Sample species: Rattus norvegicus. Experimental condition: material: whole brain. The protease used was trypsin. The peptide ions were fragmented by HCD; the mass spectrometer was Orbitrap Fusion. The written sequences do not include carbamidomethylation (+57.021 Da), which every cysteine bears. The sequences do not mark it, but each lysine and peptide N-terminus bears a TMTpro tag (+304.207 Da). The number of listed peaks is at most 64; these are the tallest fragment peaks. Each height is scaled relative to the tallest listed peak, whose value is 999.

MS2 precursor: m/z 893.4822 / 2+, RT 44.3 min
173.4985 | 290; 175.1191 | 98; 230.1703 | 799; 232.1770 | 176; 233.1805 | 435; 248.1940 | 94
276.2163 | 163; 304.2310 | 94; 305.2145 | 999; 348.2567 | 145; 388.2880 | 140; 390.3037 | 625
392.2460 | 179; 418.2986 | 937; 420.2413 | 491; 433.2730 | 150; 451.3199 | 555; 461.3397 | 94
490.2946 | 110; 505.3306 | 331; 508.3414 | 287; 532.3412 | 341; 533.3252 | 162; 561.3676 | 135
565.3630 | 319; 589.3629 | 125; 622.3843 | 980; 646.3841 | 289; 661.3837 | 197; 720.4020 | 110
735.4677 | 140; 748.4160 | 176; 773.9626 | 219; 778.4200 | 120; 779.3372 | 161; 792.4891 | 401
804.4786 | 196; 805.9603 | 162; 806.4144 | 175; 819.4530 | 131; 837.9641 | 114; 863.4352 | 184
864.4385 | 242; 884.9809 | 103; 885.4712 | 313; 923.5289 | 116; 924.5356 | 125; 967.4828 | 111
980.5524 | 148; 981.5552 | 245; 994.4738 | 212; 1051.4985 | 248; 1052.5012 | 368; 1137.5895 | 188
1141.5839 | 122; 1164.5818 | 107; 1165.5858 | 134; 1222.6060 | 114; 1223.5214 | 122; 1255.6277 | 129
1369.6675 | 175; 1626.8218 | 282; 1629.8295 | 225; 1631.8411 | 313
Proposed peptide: LNNCGMGIGGGK
Est. probability: 99%
Modified residues: only the fixed ones; Elemental formula: C62[13C]14H130N18[15N]4O22S2; Precursor error: -1.3 ppm; Matched intensity: 46%; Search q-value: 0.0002; Precursor neutral mass: 1784.950 Da
Assignments:
173.4985 | 290 ?; 175.1191 | 98 ?; 230.1703 | 799 ?; 232.1770 | 176 ?; 233.1805 | 435 ?; 248.1940 | 94 ?
276.2163 | 163 ?; 304.2310 | 94 ?; 305.2145 | 999 whole tag; 348.2567 | 145 ?; 388.2880 | 140 ?; 390.3037 | 625 a1
392.2460 | 179 ?; 418.2986 | 937 b1; 420.2413 | 491 ?; 433.2730 | 150 ?; 451.3199 | 555 y1; 461.3397 | 94 ?
490.2946 | 110 ?; 505.3306 | 331 ?; 508.3414 | 287 y2; 532.3412 | 341 b2; 533.3252 | 162 ?; 561.3676 | 135 ?
565.3630 | 319 y3; 589.3629 | 125 ?; 622.3843 | 980 y4; 646.3841 | 289 b3; 661.3837 | 197 ?; 720.4020 | 110 ?
735.4677 | 140 y5; 748.4160 | 176 ?; 773.9626 | 219 ?; 778.4200 | 120 a4; 779.3372 | 161 ?; 792.4891 | 401 y6
804.4786 | 196 ?; 805.9603 | 162 ?; 806.4144 | 175 b4; 819.4530 | 131 ?; 837.9641 | 114 ?; 863.4352 | 184 b5
864.4385 | 242 ?; 884.9809 | 103 ?; 885.4712 | 313 ?; 923.5289 | 116 y7; 924.5356 | 125 y7 M+1; 967.4828 | 111 ?
980.5524 | 148 y8; 981.5552 | 245 ?; 994.4738 | 212 b6; 1051.4985 | 248 b7; 1052.5012 | 368 ?; 1137.5895 | 188 ?
1141.5839 | 122 ?; 1164.5818 | 107 b8; 1165.5858 | 134 b8 M+1; 1222.6060 | 114 ?; 1223.5214 | 122 ?; 1255.6277 | 129 ?
1369.6675 | 175 ?; 1626.8218 | 282 ?; 1629.8295 | 225 ?; 1631.8411 | 313 ?